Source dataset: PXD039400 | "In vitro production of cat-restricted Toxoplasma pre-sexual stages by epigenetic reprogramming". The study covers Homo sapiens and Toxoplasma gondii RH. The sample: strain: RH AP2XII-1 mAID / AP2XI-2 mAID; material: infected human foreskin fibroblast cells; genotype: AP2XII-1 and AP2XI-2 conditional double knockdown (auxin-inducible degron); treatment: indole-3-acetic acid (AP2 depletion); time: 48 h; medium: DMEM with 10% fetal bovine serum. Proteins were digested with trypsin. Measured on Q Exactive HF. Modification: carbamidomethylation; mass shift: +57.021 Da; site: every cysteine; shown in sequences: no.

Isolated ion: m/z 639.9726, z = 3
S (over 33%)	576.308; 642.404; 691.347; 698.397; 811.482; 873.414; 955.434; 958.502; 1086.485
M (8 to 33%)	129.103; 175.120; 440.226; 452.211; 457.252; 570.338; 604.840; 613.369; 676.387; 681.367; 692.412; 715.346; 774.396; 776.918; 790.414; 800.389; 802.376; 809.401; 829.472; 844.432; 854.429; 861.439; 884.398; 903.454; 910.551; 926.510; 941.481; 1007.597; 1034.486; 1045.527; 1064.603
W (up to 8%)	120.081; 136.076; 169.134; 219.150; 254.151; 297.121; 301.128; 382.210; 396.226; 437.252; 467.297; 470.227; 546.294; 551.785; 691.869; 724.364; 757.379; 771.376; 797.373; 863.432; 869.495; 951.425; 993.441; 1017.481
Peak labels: 958.502 is y10, 691.347 is y7, 576.308 is y6, 1045.527 is y11, 861.439 is y9, 790.414 is y8, 941.481 is y10-NH3, 175.120 is y1, 844.432 is y9-NH3
First choice: [+42.0106]-MDSQQQLSPAVDSAVGSR
Confidence: 0.90
Intensity explained: 21%
Bonds covered: 7 of 17
Organism: Toxoplasma gondii
Likely also present: TDGPVIQLPNAR, charge 2, m/z 640.85; its peaks: 457.252 is y4, 470.227 is b5, 570.338 is y5, 698.397 is y6, 811.482 is y7, 910.551 is y8, 1007.597 is y9